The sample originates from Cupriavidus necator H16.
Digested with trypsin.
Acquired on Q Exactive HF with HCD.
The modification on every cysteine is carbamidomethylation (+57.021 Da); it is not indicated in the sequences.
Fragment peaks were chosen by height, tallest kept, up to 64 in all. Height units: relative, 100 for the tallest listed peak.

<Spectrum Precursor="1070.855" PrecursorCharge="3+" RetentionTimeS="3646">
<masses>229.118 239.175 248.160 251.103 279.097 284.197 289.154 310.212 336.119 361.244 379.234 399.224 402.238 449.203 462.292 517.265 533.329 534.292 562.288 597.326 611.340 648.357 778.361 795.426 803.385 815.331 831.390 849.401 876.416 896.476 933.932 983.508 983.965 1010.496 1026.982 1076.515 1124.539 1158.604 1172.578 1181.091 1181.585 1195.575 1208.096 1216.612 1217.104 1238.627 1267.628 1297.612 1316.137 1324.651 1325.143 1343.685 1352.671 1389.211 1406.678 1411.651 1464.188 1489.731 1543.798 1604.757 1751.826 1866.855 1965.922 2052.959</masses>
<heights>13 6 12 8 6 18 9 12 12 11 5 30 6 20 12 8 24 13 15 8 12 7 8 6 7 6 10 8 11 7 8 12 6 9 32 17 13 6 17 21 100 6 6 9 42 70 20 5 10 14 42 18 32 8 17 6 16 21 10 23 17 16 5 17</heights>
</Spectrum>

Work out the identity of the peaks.
229.118 int LD | 248.160 y2 | 251.103 int DY-CO | 279.097 int DY | 284.197 b3 | 310.212 int PLV | 361.244 y3 | 399.224 b4 | 449.203 int SVDF | 462.292 y4 | 533.329 y5 | 534.292 a5 | 562.288 b5 | 611.340 int PLVSVD | 648.357 y6 | 778.361 b7 | 795.426 y7 | 831.390 b8-H2O | 849.401 b8 | 876.416 y16^2 | 896.476 y8 | 933.932 y17^2 | 983.508 y9 | 1026.982 y19^2 | 1076.515 y20^2 | 1124.539 y11-NH3 | 1158.604 b11 | 1172.578 y22-H2O^2 | 1181.585 y22^2 | 1208.096 y23-H2O^2 | 1217.104 y23^2 | 1238.627 y12 | 1267.628 y24^2 | 1316.137 y25-H2O^2 | 1325.143 y25^2 | 1352.671 y13 | 1406.678 y26^2 | 1464.188 y27^2 | 1489.731 y14 | 1604.757 y15 | 1751.826 y16 | 1866.855 y17 | 1965.922 y18 | 2052.959 y19

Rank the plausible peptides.
GILDYN[+0.9840]TAPLVSVDFN[+0.9840]HNPASSTFDATLTK (almost certain)